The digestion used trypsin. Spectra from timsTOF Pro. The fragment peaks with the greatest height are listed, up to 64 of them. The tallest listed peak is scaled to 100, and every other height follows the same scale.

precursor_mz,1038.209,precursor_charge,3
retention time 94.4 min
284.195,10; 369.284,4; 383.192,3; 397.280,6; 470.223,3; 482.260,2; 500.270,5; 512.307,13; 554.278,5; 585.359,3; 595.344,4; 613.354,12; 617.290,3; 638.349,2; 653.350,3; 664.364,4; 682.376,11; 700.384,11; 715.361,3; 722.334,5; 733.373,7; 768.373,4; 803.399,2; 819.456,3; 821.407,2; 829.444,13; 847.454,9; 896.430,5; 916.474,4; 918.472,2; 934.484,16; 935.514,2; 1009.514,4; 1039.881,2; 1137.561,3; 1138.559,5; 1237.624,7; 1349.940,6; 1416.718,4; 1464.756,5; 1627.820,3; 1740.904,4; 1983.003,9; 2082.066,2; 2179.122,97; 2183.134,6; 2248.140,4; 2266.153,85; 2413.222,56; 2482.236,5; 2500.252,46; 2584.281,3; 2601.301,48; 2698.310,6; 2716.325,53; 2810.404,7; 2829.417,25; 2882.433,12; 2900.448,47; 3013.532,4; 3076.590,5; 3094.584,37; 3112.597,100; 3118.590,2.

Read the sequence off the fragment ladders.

Charge 3+ and m/z 1038.209 put the neutral mass of the precursor at 3111.605 Da.

Reading the y ions from the C-terminus, with water plus a proton (19.018) as the start:
y 554.278: +535.260 = a gap, not read here
y 653.350: +99.072 = V
y 768.373: +115.023 = D
y 896.430: +128.057 = Q
y 1009.514: +113.084 = L/I
y 1138.559: +129.045 = E
y 1237.624: +99.065 = V
y 1464.756: +227.132 = possibly A + R, or L/I + N, or Q + V
y 1627.820: +163.064 = Y
y 1740.904: +113.084 = L/I
y 1983.003: +242.099 = possibly N + Q
y 2082.066: +99.063 = V
y 2179.122: +97.056 = P
y 2266.153: +87.031 = S
y 2413.222: +147.069 = F
y 2500.252: +87.030 = S
y 2601.301: +101.049 = T
y 2716.325: +115.024 = D
y 2829.417: +113.092 = L/I
y 2900.448: +71.031 = A
y 3013.532: +113.084 = L/I
Delta mass, final y ion to intact peptide (MH+): 99.08 = V

b ions in order from the N-terminus, measured from a proton (1.007):
b 284.195: +283.188 = a gap, not read here
b 397.280: +113.085 = L/I
b 512.307: +115.027 = D
b 613.354: +101.047 = T
b 700.384: +87.030 = S
b 847.454: +147.070 = F
b 934.484: +87.030 = S

These steps get as far as VLALDTSFSPV[242.099]LY[227.132]VELQDV[535.260], leaving the gaps open. Each L may be isoleucine.

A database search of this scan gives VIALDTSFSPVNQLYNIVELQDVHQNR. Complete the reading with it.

NQ accounts for the 242.099 gap (calc. 242.102).
NI accounts for the 227.132 gap (calc. 227.127).
HQNR accounts for the 535.260 gap (calc. 535.262).
Calculated mass 3111.599 Da; observed 3111.605 Da.

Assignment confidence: 0.99
Fragment assignments: {"3112.597": "p+", "2179.122": "y18+", "2266.153": "y19+", "2413.222": "y20+", "2716.325": "y23+", "2601.301": "y22+", "2900.448": "y25+", "2500.252": "y21+", "2829.417": "y24+", "934.484": "b9+", "512.307": "b5+", "829.444": "b8-H2O+", "613.354": "b6+", "2882.433": "y25-H2O+", "700.384": "b7+", "682.376": "b7-H2O+", "284.195": "b3+", "847.454": "b8+", "1983.003": "y16+", "1237.624": "y10+", "2698.310": "y23-H2O+", "397.280": "b4+", "1138.559": "y9+", "2482.236": "y21-H2O+", "896.430": "y7+", "554.278": "y4+", "1464.756": "y12+", "595.344": "b6-H2O+", "916.474": "b9-H2O+", "1740.904": "y14+", "1009.514": "y8+", "2248.140": "y19-H2O+", "768.373": "y6+", "369.284": "a4+", "3013.532": "y26+", "1627.820": "y13+", "653.350": "y5+", "585.359": "a6+", "2584.281": "y22-NH3+", "819.456": "a8+", "2082.066": "y17+"}